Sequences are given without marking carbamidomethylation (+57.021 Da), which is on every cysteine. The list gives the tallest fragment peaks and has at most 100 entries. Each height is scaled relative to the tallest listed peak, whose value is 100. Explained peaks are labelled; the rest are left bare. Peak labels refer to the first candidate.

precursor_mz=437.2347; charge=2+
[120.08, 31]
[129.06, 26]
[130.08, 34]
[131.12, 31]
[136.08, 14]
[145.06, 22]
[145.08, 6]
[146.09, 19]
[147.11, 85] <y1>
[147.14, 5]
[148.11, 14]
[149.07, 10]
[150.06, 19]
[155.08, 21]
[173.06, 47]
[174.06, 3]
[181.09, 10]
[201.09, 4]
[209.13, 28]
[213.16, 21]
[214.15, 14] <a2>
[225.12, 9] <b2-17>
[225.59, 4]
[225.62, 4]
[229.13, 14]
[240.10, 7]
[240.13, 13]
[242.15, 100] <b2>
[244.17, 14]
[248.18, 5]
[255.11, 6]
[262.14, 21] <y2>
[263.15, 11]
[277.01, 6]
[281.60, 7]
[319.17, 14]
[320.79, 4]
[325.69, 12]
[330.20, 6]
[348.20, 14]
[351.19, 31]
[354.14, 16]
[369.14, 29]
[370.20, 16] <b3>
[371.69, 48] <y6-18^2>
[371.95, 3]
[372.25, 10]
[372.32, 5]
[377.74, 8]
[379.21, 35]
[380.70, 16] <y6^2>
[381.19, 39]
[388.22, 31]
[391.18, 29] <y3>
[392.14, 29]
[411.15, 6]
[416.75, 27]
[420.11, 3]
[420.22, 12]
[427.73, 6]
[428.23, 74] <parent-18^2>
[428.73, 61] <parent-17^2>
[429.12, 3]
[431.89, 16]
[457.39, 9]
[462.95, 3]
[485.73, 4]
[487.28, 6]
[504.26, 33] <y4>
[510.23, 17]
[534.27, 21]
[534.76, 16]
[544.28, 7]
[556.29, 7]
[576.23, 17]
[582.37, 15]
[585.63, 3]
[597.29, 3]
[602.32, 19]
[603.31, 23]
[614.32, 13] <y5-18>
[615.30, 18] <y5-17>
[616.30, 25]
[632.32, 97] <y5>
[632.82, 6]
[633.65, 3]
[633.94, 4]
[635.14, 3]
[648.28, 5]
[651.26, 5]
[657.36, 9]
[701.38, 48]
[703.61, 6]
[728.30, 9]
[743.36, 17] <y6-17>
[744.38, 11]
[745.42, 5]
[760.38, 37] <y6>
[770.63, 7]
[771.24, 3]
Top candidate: LQQLEDK [90%]
Modified residues: none
Theoretical neutral mass: 872.4603 Da
Precursor error: -6.3 ppm
Matched intensity: 38%
Bonds covered: 6 of 6
Neutral mass: 872.455 Da
Order taken from the database: none

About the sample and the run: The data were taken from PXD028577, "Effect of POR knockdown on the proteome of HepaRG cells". Material from Homo sapiens was analysed. Protein cleavage by trypsin. Which instrument? 6550 iFunnel Q-TOF LC/MS.